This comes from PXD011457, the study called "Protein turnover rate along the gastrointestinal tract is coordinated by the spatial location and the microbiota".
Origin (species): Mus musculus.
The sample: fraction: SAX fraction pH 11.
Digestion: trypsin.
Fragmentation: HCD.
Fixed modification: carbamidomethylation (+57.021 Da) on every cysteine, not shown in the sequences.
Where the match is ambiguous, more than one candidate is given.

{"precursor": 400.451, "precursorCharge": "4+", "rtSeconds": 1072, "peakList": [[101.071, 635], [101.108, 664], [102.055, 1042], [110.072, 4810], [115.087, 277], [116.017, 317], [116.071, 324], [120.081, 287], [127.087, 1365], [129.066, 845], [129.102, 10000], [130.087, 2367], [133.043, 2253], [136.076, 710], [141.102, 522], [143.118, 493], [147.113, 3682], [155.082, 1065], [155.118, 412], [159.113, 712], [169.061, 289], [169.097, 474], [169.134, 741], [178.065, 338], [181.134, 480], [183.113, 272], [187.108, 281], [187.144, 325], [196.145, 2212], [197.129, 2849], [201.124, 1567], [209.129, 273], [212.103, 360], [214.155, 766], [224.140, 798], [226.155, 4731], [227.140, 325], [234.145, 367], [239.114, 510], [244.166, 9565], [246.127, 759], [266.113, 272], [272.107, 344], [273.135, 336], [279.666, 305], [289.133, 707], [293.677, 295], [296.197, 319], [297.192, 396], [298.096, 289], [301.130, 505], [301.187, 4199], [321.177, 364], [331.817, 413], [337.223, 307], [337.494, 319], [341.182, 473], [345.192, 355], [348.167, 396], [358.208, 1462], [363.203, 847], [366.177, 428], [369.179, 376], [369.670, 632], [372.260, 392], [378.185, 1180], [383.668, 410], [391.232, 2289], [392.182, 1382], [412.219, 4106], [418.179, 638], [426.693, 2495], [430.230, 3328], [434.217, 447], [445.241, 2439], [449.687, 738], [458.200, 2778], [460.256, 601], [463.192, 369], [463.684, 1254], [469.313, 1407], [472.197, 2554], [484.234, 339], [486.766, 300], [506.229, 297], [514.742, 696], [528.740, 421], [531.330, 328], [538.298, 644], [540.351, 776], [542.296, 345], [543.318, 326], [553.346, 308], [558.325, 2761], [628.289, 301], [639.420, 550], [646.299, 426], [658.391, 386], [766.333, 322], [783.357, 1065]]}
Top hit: KCQQTHCIIEGPK (0.99)
Modified residues: only the fixed ones; Theoretical neutral mass: 1597.7705 Da; Explained intensity: 54%; Bond coverage: 9 of 12; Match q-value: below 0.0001; Observed mass: 1597.775 Da; Order not fixed by the main ion series: K1-C2, Q3-T5
Peak labels: y1-H2O = 129.102; y2 = 244.166; Imm-H = 110.072; y2-H2O = 226.155; y3 = 301.187; y4-H2O = 412.219; y1 = 147.113; y4 = 430.230; b7^2 = 472.197; y1-NH3 = 130.087; Imm-C(cam) = 133.043; b6^2 = 392.182; b7-NH3^2 = 463.684; b6 = 783.357; Imm-E = 102.055; b2 = 289.133; a1 = 101.108; Imm-Q = 101.071; b5 = 646.299; b8^2 = 528.740; b6-NH3^2 = 383.668; b7-H2O^2 = 463.192; b2-NH3 = 272.107; y5 = 543.318; y2-NH3 = 227.140; b6-NH3 = 766.333; b5-H2O = 628.289